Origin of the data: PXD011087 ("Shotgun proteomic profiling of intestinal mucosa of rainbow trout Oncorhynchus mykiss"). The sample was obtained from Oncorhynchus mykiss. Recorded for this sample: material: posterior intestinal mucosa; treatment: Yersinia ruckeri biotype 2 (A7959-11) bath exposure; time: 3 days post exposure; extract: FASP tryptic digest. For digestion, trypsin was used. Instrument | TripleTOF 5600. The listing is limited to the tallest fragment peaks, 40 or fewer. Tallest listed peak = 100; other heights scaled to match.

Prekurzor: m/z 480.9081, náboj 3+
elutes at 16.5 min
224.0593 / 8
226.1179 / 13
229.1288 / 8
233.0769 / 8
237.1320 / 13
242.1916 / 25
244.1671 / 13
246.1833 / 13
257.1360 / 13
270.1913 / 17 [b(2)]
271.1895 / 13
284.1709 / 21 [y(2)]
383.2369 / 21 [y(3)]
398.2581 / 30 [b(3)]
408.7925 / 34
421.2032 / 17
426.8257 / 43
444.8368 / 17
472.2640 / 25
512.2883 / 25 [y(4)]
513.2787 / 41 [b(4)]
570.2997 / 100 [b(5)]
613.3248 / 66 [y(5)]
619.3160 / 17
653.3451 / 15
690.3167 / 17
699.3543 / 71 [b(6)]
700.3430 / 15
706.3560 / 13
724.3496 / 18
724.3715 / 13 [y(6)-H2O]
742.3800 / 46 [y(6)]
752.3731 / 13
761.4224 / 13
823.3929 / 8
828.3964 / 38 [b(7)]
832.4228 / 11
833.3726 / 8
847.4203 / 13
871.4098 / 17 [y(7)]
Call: RLQDGEETEVHK
Chance of being right: 99%
Calculated monoisotopic mass: 1439.7005 Da; Error: +1.4 ppm; Intensity explained: 54%; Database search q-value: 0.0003; Stretches of unproven order: R1-L2, H11-K12